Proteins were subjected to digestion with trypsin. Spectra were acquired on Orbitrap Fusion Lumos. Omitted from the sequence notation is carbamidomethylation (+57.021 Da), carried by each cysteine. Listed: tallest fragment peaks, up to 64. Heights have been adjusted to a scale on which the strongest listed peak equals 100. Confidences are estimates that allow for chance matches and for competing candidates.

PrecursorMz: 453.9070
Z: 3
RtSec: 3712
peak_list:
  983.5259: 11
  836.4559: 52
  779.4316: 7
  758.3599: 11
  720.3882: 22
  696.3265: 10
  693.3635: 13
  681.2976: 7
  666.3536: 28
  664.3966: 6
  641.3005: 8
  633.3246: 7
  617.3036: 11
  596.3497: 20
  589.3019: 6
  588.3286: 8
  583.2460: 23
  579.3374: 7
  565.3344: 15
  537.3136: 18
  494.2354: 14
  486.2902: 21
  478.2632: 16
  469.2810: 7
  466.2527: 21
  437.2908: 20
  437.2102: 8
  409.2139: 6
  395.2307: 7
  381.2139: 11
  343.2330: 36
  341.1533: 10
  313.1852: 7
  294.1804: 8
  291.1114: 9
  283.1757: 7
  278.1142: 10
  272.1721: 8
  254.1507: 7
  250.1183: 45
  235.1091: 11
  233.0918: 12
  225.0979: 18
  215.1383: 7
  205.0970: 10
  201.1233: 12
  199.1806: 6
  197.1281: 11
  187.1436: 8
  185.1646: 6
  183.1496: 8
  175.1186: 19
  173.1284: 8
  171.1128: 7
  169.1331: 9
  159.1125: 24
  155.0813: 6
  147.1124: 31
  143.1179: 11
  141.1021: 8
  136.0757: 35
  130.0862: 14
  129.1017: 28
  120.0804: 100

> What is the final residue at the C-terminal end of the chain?
K = lysine.

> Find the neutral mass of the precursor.
Neutral mass: 1358.699 Da; formula: (m/z − 1.00728) × 3.

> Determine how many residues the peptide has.
12 residues long.

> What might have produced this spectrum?
NYVFGLEGHPVK (confidence 0.99)

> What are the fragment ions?
120.0804: F immonium
129.1017: y1-H2O+
130.0862: y1-NH3+
136.0757: Y immonium
143.1179: internal-GL-CO
147.1124: y1+
169.1331: internal-PV-CO
171.1128: internal-GL
197.1281: internal-PV
205.0970: internal-FG
250.1183: a2+
278.1142: b2+
343.2330: y3+
381.2139: y7-H2O++
437.2102: internal-LEGH
537.3136: y5+
666.3536: y6+
779.4316: y7+
836.4559: y8+
983.5259: y9+

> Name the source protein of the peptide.
Calponin-homology (CH) domain-containing protein (g.34451, A0A1B6FI46, Cuerna arida), residues 1496 to 1507 (other genes whose proteins hold it: 1).

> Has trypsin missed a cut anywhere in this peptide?
It has none.

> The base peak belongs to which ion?
That peak, m/z 120.0804, is F immonium: the immonium ion of phenylalanine.